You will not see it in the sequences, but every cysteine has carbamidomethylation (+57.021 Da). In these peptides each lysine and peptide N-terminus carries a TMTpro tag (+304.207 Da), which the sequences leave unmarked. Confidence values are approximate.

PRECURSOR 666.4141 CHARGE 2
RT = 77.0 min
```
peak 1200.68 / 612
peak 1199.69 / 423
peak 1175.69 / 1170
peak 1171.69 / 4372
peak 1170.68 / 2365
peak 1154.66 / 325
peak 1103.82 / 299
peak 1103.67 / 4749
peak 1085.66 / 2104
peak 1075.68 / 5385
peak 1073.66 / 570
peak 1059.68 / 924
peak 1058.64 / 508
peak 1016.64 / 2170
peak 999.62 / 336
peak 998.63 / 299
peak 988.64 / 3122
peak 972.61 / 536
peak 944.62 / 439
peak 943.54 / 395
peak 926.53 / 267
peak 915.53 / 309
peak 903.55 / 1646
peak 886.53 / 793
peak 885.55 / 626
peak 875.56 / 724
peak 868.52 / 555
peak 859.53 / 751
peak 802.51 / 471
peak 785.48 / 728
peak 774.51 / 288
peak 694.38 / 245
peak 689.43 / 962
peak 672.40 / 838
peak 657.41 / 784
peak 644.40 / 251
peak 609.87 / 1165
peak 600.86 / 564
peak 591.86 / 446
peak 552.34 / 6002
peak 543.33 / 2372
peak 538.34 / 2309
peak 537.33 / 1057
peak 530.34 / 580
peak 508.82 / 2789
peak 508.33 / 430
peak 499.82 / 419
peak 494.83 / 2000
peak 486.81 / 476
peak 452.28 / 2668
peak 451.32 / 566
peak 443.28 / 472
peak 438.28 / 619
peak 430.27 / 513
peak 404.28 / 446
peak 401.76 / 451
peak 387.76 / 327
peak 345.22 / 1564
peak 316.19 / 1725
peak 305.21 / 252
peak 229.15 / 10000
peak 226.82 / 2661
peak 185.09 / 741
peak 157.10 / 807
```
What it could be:
  RVEITLSPL, probability 98%
Mods: only the fixed ones; Chemical formula: C54[13C]7H107N13[15N]2O17; Monoisotopic mass: 1330.8145 Da; Error: -0.6 ppm; Bonds covered: 6 of 8; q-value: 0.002; Neutral mass: 1330.814 Da
Peak identities: 229.15: y2, 552.34: b7^2, 1075.68: a7, 1103.67: b7, 988.64: a6, 508.82: b6^2, 452.28: b5^2, 543.33: b7-H2O^2, 1016.64: b6, 1085.66: b7-H2O, 316.19: y3, 903.55: b5, 689.43: b3, 672.40: b3-NH3, 157.10: internal SP-CO, 886.53: b5-NH3, 657.41: precursor-H2O^2, 185.09: internal SP, 785.48: b4-NH3, 875.56: a5, 885.55: b5-H2O, 600.86: b8^2, 443.28: b5-H2O^2, 802.51: b4, 401.76: b4^2, 591.86: b8-H2O^2, 499.82: b6-H2O^2, 999.62: b6-NH3, 998.63: b6-H2O, 774.51: a4, 305.21: intact tag

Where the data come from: Proteolysis was carried out with trypsin. Spectra from Orbitrap Fusion Lumos.